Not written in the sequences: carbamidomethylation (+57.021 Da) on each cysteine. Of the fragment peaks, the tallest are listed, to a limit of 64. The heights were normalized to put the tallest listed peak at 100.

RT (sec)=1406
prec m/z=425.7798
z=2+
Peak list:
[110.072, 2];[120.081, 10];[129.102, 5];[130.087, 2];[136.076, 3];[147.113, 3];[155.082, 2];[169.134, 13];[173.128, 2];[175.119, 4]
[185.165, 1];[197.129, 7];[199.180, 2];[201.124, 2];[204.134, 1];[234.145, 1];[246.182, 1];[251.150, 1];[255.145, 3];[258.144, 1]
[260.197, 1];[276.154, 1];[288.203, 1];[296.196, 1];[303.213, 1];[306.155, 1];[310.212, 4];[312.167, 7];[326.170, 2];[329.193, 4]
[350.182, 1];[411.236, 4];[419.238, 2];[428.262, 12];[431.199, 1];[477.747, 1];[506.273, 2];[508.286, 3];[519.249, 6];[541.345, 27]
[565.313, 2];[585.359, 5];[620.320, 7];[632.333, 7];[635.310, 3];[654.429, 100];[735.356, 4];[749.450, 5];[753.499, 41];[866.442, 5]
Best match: PVLLVGPR
Probability: 99%
PTMs: none
Calculated monoisotopic mass: 849.5436 Da
Precursor mass error: +1.7 ppm
Intensity explained: 69%
Cleavages seen: 6 of 7
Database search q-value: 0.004
Residues whose order the peaks leave open: G6-P7
Fragment annotation: 654.429 (y6) | 753.499 (y7) | 541.345 (y5) | 169.134 (a2) | 428.262 (y4) | 197.129 (b2) | 312.167 (y3-NH3) | 329.193 (y3) | 310.212 (b3) | 175.119 (y1) | 411.236 (y4-NH3) | 255.145 (y2-NH3) | 155.082 (int GP)

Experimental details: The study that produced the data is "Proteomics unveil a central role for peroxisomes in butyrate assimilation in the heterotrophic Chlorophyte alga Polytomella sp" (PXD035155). The sample comes from Polytomella sp. SAG 198.80. Experimental condition: strain: SAG 198.80; material: cells; medium: HBP medium with butyrate (1 gC/L); time: exponential growth phase. Digestion: trypsin. The experiment used Q Exactive HF as its mass spectrometer.